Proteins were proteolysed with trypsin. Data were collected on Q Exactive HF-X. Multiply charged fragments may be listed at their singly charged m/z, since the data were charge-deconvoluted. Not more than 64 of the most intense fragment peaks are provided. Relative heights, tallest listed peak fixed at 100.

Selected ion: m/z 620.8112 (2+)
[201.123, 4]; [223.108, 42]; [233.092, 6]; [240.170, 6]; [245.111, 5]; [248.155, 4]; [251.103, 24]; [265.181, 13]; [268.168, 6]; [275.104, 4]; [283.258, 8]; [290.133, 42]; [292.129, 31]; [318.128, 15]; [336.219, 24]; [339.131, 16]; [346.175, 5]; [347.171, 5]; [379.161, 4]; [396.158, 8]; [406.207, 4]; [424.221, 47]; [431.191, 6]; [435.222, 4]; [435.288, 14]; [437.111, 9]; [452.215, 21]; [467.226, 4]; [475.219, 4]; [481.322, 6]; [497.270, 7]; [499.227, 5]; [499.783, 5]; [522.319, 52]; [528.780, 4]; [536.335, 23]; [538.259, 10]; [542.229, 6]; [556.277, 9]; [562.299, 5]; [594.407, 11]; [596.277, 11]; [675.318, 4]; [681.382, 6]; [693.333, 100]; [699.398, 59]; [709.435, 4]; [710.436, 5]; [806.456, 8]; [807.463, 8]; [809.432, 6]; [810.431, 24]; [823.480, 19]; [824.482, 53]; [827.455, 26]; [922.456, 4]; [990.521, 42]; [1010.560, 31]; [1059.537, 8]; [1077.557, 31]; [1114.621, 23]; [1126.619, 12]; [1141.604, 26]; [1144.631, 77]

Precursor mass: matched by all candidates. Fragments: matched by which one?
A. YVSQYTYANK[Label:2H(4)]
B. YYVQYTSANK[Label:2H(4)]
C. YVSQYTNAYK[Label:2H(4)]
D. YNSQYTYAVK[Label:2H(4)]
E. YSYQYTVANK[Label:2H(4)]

Choose E, YSYQYTVANK[Label:2H(4)].

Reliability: confident, 99%
Fragment assignments:
265.181 y(2)
336.219 y(3)
435.288 y(4)
536.335 y(5)
699.398 y(6)
827.455 y(7)
990.521 y(8)
1077.557 y(9)
251.103 b(2)
542.229 b(4)
248.155 y(2)-NH3
681.382 y(6)-H2O
810.431 y(7)-NH3
1059.537 y(9)-H2O
233.092 b(2)-H2O
396.158 b(3)-H2O
223.108 a(2)
379.161 SYQ internal
435.222 YTVA internal